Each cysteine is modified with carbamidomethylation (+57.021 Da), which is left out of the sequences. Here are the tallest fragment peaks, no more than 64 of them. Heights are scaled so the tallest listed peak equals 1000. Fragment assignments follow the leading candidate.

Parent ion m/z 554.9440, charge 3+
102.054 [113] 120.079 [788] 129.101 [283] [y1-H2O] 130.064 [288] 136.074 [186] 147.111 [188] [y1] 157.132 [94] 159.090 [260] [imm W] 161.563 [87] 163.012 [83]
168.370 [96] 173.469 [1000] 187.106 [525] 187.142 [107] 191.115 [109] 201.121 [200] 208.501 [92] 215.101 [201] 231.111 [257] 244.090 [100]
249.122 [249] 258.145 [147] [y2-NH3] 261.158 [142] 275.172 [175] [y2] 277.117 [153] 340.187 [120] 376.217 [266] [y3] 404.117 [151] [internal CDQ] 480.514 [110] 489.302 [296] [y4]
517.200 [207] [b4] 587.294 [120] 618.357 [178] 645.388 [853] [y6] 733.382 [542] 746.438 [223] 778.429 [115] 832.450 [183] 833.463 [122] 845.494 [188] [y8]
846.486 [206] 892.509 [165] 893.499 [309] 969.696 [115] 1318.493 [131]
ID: ICDQWDSLGVLTQK
Posterior probability: 99%
Also possible: none close
Formula: C72H115N19O24S | Theoretical neutral mass: 1661.8083 Da | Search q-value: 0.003 | Protein: Alpha-actinin-1 (H4Q32_009431, A0ABQ8M520) | Protein positions: 539-552 | Species: Labeo rohita

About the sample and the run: Sample origin: Labeo rohita. Sample conditions: material: intestine tissue; treatment: vehicle (PBS injection); time: 48 hours post infection. Digestion protease: trypsin. Fragment spectra were generated by HCD and measured on Orbitrap Fusion.